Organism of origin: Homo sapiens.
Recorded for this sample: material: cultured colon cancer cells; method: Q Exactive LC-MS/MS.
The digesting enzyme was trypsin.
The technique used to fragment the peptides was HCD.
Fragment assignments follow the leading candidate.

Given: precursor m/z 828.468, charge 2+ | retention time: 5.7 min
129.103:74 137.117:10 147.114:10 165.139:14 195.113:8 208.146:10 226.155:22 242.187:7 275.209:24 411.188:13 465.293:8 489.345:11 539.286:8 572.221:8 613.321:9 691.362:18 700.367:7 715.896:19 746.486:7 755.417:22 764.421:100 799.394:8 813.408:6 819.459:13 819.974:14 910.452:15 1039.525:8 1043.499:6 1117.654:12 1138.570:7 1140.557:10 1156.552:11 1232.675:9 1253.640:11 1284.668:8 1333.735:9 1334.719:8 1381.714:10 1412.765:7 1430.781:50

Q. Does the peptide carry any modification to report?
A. No, none to report.

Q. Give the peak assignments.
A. y1 +K 147.114, y2 +K 275.209, y4 +TI 489.345, y6 +KE 746.486, y9 +EEL 1117.654, y10 +D 1232.675, y11 +T 1333.735, y12 +P 1430.781, y12^2 715.896, y13^2 +P 764.421, b2 +KP 226.155, b5 +PTD 539.286, b8 +EEL 910.452, b12 1381.714, b12^2 691.362, b13^2 +K 755.417, y1-H2O 129.103, y12-H2O 1412.765, b2-H2O 208.146, precursor-H2O^2 819.459, internal-PP 195.113, internal-LK 242.187, internal-PPTD 411.188, internal-PTDEE 572.221

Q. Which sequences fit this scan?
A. KPPTDEELKETIKK - confident, 99%